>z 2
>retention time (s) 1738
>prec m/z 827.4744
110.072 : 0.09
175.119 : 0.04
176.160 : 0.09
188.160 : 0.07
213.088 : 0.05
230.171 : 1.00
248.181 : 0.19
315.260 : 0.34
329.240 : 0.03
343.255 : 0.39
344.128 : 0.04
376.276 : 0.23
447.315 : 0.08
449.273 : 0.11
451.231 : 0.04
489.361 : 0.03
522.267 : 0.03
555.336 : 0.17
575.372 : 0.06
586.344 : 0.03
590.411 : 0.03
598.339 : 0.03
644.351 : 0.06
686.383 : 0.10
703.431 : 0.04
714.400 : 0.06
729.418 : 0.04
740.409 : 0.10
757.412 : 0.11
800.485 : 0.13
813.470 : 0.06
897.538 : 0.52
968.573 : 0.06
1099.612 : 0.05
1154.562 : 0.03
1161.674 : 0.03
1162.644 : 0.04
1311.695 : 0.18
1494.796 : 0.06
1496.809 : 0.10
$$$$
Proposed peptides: {"(tmt)-IPDMAPPQQAK(tmt)": "99%"}
Monoisotopic mass: 1652.9326 Da
Matched intensity: 74%
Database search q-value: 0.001
Species: Homo sapiens
Residues the ladder does not order: P2-D3
Ion assignments:
213.088	int(PD)
230.171	tag ion
315.260	a1
343.255	b1
344.128	int(PDM)
376.276	y1
447.315	y2
449.273	y6^2
451.231	int(PPQQ)
522.267	int(PPQQA)
555.336	b3
575.372	y3
703.431	y4
729.418	a5
757.412	b5
800.485	y5
897.538	y6
968.573	y7
1099.612	y8
1311.695	y10

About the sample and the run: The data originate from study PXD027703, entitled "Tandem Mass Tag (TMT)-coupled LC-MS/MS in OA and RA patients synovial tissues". The biological source of the sample is Homo sapiens. Experimental condition: run type: fraction series; material: synovial tissue; mixed groups: rheumatoid arthritis pools and osteoarthritis pools; extract: high pH reversed-phase peptide fraction. Cleavage enzyme: trypsin. Mass spectrometer: Q Exactive. Fragmentation method: HCD.